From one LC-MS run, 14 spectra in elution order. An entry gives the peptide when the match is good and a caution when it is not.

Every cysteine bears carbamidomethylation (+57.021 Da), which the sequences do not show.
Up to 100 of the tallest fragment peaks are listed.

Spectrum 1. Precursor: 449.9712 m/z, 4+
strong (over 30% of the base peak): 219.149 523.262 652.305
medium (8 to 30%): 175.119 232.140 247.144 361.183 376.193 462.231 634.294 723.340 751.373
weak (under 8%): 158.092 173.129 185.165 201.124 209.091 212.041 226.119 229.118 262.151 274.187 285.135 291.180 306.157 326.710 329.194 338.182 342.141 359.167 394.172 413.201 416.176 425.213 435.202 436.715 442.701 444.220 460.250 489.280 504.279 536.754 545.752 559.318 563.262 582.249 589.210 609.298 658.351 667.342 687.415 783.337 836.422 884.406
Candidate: DKMFHGDKINFTEGR picked at isotope +2
Reliability: 0.99
Mods: none
Formula: C78H119N23O24S
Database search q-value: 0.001
Fragment matches: 158.092 [y_1-NH3] | 175.119 [y_1] | 226.119 [b_2-H2O] | 232.140 [y_2] | 361.183 [y_3] | 416.176 [b_7(2+)] | 425.213 [y_11(3+)] | 444.220 [y_4-H2O] | 462.231 [y_4] | 609.298 [y_5] | 723.340 [y_6] | 836.422 [y_7]

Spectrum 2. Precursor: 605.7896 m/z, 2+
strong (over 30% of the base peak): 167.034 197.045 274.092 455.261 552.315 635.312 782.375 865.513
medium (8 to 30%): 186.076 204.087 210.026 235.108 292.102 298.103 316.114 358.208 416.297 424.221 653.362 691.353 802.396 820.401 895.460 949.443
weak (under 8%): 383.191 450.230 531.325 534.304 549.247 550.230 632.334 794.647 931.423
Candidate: EGELFGQSTSR
Reliability: 0.99
Mods: none
Formula: C50H79N15O20
Precursor mass error: +1.7 ppm
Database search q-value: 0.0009
Fragment matches: 298.103 [b_3-H2O] | 316.114 [b_3] | 450.230 [y_4] | 635.312 [y_6] | 782.375 [y_7] | 895.460 [y_8] | 931.423 [b_9-H2O] | 949.443 [b_9]

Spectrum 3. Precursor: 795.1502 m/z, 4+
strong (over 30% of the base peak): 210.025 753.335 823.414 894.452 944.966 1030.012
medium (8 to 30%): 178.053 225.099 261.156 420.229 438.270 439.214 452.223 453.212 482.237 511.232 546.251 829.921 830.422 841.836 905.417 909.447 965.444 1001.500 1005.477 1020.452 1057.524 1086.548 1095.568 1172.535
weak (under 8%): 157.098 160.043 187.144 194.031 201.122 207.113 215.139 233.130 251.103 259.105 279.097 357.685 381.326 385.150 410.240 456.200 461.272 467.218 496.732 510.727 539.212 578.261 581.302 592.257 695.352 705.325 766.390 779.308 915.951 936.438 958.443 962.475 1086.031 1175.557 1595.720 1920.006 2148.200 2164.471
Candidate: VGISGNFDTNIGIGGDAHIRPGYCKDTVN[Deamidated]K picked at isotope +1
Reliability: 0.40
Other candidates: VGISGNFDTNIGIGGDAHIRPGYCKDTVNK picked at isotope +2, 0.20
The 1 Da shift has two readings: isotope or deamidation.
Fragment matches for the leading candidate: 157.098 [b_2] | 259.105 [int. SGN] | 830.422 [y_14(2+)] | 936.438 [y_17-NH3(2+)] | 944.966 [y_17(2+)] | 1001.500 [y_18(2+)] | 1005.477 [b_10] | 1030.012 [y_19(2+)] | 1086.548 [y_20(2+)] | 1175.557 [b_12]

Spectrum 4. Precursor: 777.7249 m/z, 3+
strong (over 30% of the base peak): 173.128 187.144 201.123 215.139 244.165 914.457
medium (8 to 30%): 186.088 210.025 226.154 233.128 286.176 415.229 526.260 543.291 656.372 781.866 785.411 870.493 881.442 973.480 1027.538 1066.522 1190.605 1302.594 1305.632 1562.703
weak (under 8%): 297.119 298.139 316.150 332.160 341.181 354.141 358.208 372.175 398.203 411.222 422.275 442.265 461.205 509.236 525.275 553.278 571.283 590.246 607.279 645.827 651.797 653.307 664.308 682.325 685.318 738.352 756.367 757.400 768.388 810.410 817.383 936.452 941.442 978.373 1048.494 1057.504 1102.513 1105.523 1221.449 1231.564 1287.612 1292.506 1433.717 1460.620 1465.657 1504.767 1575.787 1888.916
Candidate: SLGQGQGQAAKDYIEELQGNPK
Reliability: 0.99
Mods: none
Formula: C99H159N29O36
Precursor mass error: +1.1 ppm
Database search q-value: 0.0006
Fragment matches: 173.128 [a_2] | 186.088 [int. GQ] | 201.123 [b_2] | 226.154 [y_2-H2O] | 244.165 [y_2] | 341.181 [y_3-NH3] | 358.208 [y_3] | 372.175 [int. IEE] | 398.203 [y_4-NH3] | 415.229 [y_4] | 526.260 [y_5-NH3] | 543.291 [y_5] | 553.278 [b_6-H2O] | 571.283 [b_6] | 653.307 [y_11(2+)] | 656.372 [y_6] | 738.352 [b_8-H2O] | 756.367 [b_8] | 768.388 [y_7-NH3] | 785.411 [y_7] | 914.457 [y_8] | 936.452 [y_17-NH3(2+)] | 973.480 [y_18(2+)] | 1027.538 [y_9] | 1057.504 [y_20-NH3(2+)] | 1190.605 [y_10] | 1287.612 [b_13-NH3] | 1305.632 [y_11] | 1433.717 [y_12] | 1504.767 [y_13] | 1575.787 [y_14] | 1888.916 [y_17]

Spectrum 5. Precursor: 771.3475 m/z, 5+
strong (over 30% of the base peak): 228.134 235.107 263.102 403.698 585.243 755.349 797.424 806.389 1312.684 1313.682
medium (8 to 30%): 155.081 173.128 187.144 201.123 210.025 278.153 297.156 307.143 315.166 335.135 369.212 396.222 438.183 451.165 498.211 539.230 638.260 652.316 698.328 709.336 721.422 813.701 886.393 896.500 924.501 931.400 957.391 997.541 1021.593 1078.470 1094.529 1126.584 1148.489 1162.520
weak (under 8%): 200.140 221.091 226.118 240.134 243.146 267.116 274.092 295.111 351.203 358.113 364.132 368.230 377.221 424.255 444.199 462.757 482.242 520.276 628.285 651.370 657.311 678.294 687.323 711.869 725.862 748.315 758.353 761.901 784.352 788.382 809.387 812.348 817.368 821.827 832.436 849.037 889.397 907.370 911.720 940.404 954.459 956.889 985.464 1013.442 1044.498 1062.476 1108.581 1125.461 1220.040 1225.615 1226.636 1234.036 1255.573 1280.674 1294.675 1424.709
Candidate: TVNKEDEDFQESNKMHSIN[Deamidated]GYMYGNLPGLTMCK picked at isotope +1
Reliability: 0.35
Other candidates: TVNKEDEDFQESNKMHSINGYMYGN[Deamidated]LPGLTMCK picked at isotope +1, 0.25; TVNKEDEDFQESNKMHSINGYMYGNLPGLTMCK picked at isotope +2, 0.20; TVNKEDEDFQESN[Deamidated]KMHSINGYMYGNLPGLTMCK picked at isotope +1, 0.05
The 1 Da shift has two readings: isotope or deamidation.
Fragment matches for the leading candidate: 173.128 [a_2] | 201.123 [b_2] | 297.156 [b_3-H2O] | 307.143 [y_2] | 315.166 [b_3] | 335.135 [int. YGN] | 369.212 [int. PGLT] | 403.698 [y_7(2+)] | 438.183 [y_3] | 539.230 [y_4] | 652.316 [y_5] | 687.323 [b_6] | 709.336 [y_6] | 788.382 [y_7-H2O] | 806.389 [y_7] | 931.400 [b_8] | 940.404 [b_24(3+)] | 1078.470 [b_9]

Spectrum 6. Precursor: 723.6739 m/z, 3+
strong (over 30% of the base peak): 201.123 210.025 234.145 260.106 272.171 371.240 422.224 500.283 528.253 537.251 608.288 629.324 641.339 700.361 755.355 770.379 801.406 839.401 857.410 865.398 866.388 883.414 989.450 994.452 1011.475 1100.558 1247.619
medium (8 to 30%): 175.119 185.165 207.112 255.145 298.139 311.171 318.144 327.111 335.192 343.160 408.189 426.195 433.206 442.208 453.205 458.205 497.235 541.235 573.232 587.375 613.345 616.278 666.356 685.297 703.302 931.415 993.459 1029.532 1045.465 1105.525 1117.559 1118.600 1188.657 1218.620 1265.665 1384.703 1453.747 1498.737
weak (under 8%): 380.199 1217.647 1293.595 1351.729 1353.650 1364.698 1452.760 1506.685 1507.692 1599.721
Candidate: MQLS[Formyl]QSLDNLQQFADSTSK
Reliability: 0.75
Other candidates: MQLSQS[Formyl]LDNLQQFADSTSK, 0.10
Positional isomers that this scan does not fully resolve.
Fragment matches for the leading candidate: 201.123 [int. SL] | 234.145 [y_2] | 260.106 [b_2] | 335.192 [y_3] | 343.160 [int. LDN] | 422.224 [y_4] | 433.206 [y_8-H2O(2+)] | 442.208 [y_8(2+)] | 497.235 [y_9-H2O(2+)] | 537.251 [y_5] | 608.288 [y_6] | 616.278 [b_5] | 685.297 [b_6-H2O] | 703.302 [b_6] | 755.355 [y_7] | 865.398 [y_8-H2O] | 866.388 [y_8-NH3] | 883.414 [y_8] | 931.415 [b_8] | 993.459 [y_9-H2O] | 994.452 [y_9-NH3] | 1011.475 [y_9] | 1045.465 [b_9]

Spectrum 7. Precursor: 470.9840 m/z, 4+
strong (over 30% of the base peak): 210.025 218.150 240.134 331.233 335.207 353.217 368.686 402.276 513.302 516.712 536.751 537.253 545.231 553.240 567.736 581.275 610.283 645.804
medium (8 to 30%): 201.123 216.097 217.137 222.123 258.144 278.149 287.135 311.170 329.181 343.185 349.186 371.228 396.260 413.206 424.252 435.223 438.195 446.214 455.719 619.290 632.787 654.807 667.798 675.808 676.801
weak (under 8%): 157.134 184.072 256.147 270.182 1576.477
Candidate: EKLMAFYETISQAIKA + a calcium ion in place of two protons (+37.947 Da) (site open)
Reliability: 0.90
Fragment matches: 201.123 [y_2-NH3] | 216.097 [int. SQ] | 218.150 [y_2] | 240.134 [b_2-H2O] | 258.144 [b_2] | 278.149 [b_5-H2O(2+)] | 287.135 [int. SQA] | 311.170 [int. ISQ-H2O] | 329.181 [int. ISQ] | 331.233 [y_3] | 353.217 [b_3-H2O] | 371.228 [b_3] | 513.302 [y_5-NH3] | 516.712 [b_8-H2O(2+)] | 581.275 [y_10(2+)] | 632.787 [b_10(2+)] | 645.804 [y_11-H2O(2+)] | 654.807 [y_11(2+)]

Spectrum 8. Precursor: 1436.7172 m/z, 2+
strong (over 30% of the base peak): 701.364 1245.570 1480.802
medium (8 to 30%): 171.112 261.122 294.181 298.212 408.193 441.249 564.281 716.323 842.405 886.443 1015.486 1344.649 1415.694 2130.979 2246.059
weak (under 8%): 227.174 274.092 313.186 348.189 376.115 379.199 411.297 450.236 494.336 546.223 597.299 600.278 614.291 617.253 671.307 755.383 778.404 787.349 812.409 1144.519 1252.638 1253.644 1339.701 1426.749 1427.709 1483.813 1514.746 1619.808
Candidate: QLAQGKPSESN[Deamidated]IFMSPISISSAFAMTK picked at isotope +1
Reliability: 0.65
Other candidates: QLAQGKPSESNIFMSPISISSAFAMTK picked at isotope +2, 0.25
The 1 Da shift has two readings: isotope or deamidation.
Fragment matches for the leading candidate: 313.186 [b_3] | 379.199 [y_3] | 441.249 [b_4] | 450.236 [y_4] | 597.299 [y_5] | 701.364 [b_13(2+)] | 755.383 [y_7] | 842.405 [y_8] | 1252.638 [y_12] | 1253.644 [y_12 iso1] | 1339.701 [y_13] | 1427.709 [precursor-NH3(2+)] | 1514.746 [b_14-H2O] | 2130.979 [y_20-H2O] | 2246.059 [y_21]

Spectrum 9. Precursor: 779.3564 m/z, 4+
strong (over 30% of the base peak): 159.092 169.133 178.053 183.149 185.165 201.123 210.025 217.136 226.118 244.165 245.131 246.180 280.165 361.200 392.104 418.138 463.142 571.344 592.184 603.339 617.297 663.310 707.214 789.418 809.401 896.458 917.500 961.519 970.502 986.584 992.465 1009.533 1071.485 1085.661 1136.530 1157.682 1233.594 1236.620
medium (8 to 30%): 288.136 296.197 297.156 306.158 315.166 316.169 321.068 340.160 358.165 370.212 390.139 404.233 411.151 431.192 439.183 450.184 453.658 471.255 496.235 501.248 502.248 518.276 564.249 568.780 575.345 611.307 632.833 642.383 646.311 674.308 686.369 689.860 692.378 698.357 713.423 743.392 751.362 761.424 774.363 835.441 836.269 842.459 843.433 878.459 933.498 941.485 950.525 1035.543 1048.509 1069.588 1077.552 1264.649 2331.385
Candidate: CCAAEDQAACFTEEAPKLVSESAELVKV picked at isotope +2
Reliability: 0.75
Other candidates: CCAAEDQ[Deamidated]AACFTEEAPKLVSESAELVKV picked at isotope +1, 0.10
The 1 Da shift has two readings: isotope or deamidation.
Fragment matches for the leading candidate: 246.180 [y_2] | 321.068 [b_2] | 392.104 [b_3] | 463.142 [b_4] | 592.184 [b_5] | 642.383 [y_12-H2O(2+)] | 707.214 [b_6] | 774.363 [precursor-H2O(4+)] | 961.519 [y_9]

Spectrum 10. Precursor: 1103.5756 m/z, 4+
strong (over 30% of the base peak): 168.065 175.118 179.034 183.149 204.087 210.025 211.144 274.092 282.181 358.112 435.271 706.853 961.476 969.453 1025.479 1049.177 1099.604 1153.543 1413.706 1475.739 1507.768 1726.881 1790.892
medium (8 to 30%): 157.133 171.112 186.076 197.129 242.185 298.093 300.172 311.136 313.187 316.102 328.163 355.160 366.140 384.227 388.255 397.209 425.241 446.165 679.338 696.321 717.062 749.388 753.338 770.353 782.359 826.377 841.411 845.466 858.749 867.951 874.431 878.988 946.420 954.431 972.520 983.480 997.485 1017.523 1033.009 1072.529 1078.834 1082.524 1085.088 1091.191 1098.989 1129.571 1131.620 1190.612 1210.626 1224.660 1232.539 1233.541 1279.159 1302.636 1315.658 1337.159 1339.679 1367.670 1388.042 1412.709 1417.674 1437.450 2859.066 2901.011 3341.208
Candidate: LAPLADNMQAQLKPLAENMQAQLKPLVDNVQAQM[Oxidation]EDLFR picked at isotope +3
Reliability: 0.75
Other candidates: LAPLADN[Deamidated]MQAQLKPLAENMQAQLKPLVDNVQAQM[Oxidation]EDLFR picked at isotope +2, 0.05
The 1 Da shift has two readings: isotope or deamidation.
Fragment matches for the leading candidate: 157.133 [a_2] | 175.118 [y_1] | 282.181 [b_3] | 313.187 [int. AQL] | 328.163 [int. QAQ] | 397.209 [int. PLAD] | 425.241 [int. PLVD] | 435.271 [y_3] | 679.338 [y_5] | 782.359 [y_13-NH3(2+)] | 826.377 [y_6] | 954.431 [y_7] | 961.476 [y_8-CH4SO] | 1025.479 [y_8] | 1153.543 [y_9] | 1302.636 [y_22(2+)] | 1417.674 [y_12-CH4SO] | 1507.768 [y_26(2+)] | 1726.881 [y_15-CH4SO] | 1790.892 [y_15]

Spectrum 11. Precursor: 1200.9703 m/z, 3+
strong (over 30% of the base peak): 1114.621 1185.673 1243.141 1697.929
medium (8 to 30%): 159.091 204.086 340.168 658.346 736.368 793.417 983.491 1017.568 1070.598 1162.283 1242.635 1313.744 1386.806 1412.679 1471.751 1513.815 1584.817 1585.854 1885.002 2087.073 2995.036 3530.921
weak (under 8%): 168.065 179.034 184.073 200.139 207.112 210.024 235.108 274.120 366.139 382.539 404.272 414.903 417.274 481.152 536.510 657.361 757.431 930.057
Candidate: SFSSFSALRPFLMILWSDQAKAPLFVGRVTEP picked at isotope +3
Reliability: 0.80
Other candidates: SFSSFSALRPFLMILWSDQ[Deamidated]AKAPLFVGRVTEP picked at isotope +2, 0.10
The 1 Da shift has two readings: isotope or deamidation.
Fragment matches for the leading candidate: 159.091 [imm W] | 200.139 [int. AK] | 207.112 [a_2] | 235.108 [b_2] | 274.120 [int. WS] | 658.346 [y_6] | 736.368 [b_13(2+)] | 757.431 [y_7] | 983.491 [b_9] | 1017.568 [y_9] | 1114.621 [y_10] | 1185.673 [y_11] | 1242.635 [b_22(2+)] | 1243.141 [b_22(2+) iso1] | 1313.744 [y_12] | 1471.751 [b_13] | 1584.817 [b_14] | 1697.929 [b_15]

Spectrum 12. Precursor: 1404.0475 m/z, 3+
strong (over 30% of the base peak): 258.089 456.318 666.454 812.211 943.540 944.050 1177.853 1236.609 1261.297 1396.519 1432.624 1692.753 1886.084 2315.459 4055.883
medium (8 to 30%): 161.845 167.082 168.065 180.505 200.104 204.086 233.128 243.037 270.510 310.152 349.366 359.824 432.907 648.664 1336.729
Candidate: LSGYSYRVEDFDPYPCLPYPPIIEEELEVAPLPVLK picked at isotope +2
Reliability: 0.60
Fragment matches: 456.318 [y_4] | 666.454 [y_6] | 943.540 [y_17(2+)] | 944.050 [y_17(2+) iso1] | 1432.624 [b_12] | 1692.753 [b_14] | 1886.084 [y_17]

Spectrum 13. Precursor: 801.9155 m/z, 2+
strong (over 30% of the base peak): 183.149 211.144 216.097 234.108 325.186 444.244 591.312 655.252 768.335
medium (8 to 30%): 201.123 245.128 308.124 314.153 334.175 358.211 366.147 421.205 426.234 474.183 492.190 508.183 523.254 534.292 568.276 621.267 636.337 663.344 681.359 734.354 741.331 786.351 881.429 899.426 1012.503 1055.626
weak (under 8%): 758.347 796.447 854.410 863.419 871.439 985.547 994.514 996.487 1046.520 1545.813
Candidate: ISMFSGYLLFPINT
Reliability: 0.90
Mods: none
Formula: C77H115N15O20S
Precursor mass error: +0.1 ppm
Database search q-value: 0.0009
Fragment matches: 183.149 [int. PI-CO] | 201.123 [b_2] | 211.144 [int. PI] | 216.097 [y_2-H2O] | 234.108 [y_2] | 245.128 [int. FP] | 308.124 [int. SGY] | 314.153 [b_3-H2O] | 325.186 [int. PIN] | 334.175 [int. GYL] | 358.211 [int. LFP] | 366.147 [int. SMF] | 421.205 [int. SGYL] | 426.234 [y_4-H2O] | 444.244 [y_4] | 591.312 [y_5] | 758.347 [a_7] | 768.335 [b_7-H2O] | 786.351 [b_7] | 871.439 [a_8] | 899.426 [b_8]

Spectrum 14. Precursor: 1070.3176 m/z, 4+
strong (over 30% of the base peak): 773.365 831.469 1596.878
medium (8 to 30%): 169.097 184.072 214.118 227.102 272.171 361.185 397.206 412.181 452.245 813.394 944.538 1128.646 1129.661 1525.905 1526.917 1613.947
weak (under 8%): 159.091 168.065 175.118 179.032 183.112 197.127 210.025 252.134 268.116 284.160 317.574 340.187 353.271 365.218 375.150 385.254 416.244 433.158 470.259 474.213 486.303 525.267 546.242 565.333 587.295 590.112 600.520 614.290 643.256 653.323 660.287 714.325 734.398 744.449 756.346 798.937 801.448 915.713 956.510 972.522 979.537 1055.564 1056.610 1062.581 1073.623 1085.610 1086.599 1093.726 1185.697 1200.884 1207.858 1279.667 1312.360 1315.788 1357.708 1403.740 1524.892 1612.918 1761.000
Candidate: SSEELNIPATLSIPAIDVPEIGWM[Oxidation]VPANEIQIPTFTIPR picked at isotope +3
Reliability: 0.65
Other candidates: SSEELNIPATLSIPAIDVPEIGW[Oxidation]MVPANEIQIPTFTIPR picked at isotope +3, 0.10
Positional isomers that this scan does not fully resolve.
Fragment matches for the leading candidate: 159.091 [imm W] | 175.118 [y_1] | 272.171 [y_2] | 340.187 [int. PEI] | 385.254 [y_3] | 397.206 [int. PAID] | 412.181 [int. PANE] | 416.244 [y_7(2+)] | 433.158 [b_4] | 470.259 [int. ELNI] | 486.303 [y_4] | 525.267 [int. PANEI] | 546.242 [b_5] | 643.256 [b_6-NH3] | 653.323 [int. PANEIQ] | 660.287 [b_6] | 756.346 [b_7-NH3] | 773.365 [b_7] | 798.937 [y_14(2+)] | 831.469 [y_7] | 944.538 [y_8] | 1185.697 [y_10] | 1403.740 [y_25-NH3(2+)] | 1596.878 [y_14]

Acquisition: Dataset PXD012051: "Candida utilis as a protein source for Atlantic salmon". Sample: Salmo salar. Conditions of this sample: material: blood plasma. Protein digestion was performed with trypsin. Mass spectrometer: Q Exactive.